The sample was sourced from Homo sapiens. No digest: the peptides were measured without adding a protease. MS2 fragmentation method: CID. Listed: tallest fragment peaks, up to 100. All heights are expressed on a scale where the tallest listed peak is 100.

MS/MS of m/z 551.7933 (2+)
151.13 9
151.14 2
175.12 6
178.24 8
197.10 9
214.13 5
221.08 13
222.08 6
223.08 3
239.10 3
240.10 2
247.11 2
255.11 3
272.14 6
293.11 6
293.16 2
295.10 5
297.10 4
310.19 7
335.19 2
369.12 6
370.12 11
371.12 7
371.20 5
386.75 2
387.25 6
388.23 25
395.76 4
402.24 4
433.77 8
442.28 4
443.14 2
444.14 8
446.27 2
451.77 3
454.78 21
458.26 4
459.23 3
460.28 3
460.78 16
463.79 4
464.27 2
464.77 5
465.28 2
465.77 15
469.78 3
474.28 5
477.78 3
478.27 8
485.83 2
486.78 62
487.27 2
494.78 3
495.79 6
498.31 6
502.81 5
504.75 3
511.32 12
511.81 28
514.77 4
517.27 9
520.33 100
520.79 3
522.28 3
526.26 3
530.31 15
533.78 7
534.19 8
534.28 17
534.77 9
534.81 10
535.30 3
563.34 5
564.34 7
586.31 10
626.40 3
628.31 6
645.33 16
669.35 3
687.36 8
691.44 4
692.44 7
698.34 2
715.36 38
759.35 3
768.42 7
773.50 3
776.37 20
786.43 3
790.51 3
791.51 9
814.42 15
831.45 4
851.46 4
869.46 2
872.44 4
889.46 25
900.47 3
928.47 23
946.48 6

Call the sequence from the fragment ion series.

Neutral precursor mass: 1101.572 Da, from m/z 551.7933 at charge 2+.

Series: y; read from: C-terminus; start: water plus a proton (19.018):
y1 175.12: +156.10 = R
y3 388.23: +213.11 = a gap that fits G + R, or N + V (order open)
y4 517.27: +129.04 = E
y5 645.33: +128.06 = Q
y6 776.37: +131.04 = M
y7 889.46: +113.09 = L/I
Between the last y ion and the whole peptide (MH+): 213.12 = a gap that fits G + R, or N + V (order open)

b-ion ladder, read starting at the N-terminus, from a single proton (1.007):
b2 214.13: +213.12 = a gap that fits G + R, or N + V (order open)
b4 458.26: +244.13 = a gap that fits F + P, or L/I + M (order open)
b5 586.31: +128.05 = Q
b6 715.36: +129.05 = E
b7 814.42: +99.06 = V
b8 928.47: +114.05 = N
Mass difference, last b ion to MH+ minus H2O: 156.10 = R

These singly charged ions give only part of the sequence: [213.12 Da]LMQEVNR. Leu and Ile weigh the same, so both are written L.

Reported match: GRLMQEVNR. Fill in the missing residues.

213.12 Da is GR, whose residues add up to 213.123.
Its calculated mass is 1101.571 Da, and the precursor gives 1101.572.

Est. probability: 99%
Marked peaks: [(175.12, "y(1)"), (197.10, "b(2)-NH3"), (214.13, "b(2)"), (272.14, "y(2)-NH3"), (310.19, "b(3)-NH3"), (371.20, "y(3)-NH3"), (388.23, "y(3)"), (458.26, "b(4)"), (514.77, "y(8)-NH3^2"), (517.27, "y(4)"), (586.31, "b(5)"), (628.31, "y(5)-NH3"), (645.33, "y(5)"), (687.36, "a(6)"), (698.34, "b(6)-NH3"), (715.36, "b(6)"), (759.35, "y(6)-NH3"), (776.37, "y(6)"), (786.43, "a(7)"), (814.42, "b(7)"), (872.44, "y(7)-NH3"), (889.46, "y(7)"), (900.47, "a(8)"), (928.47, "b(8)")]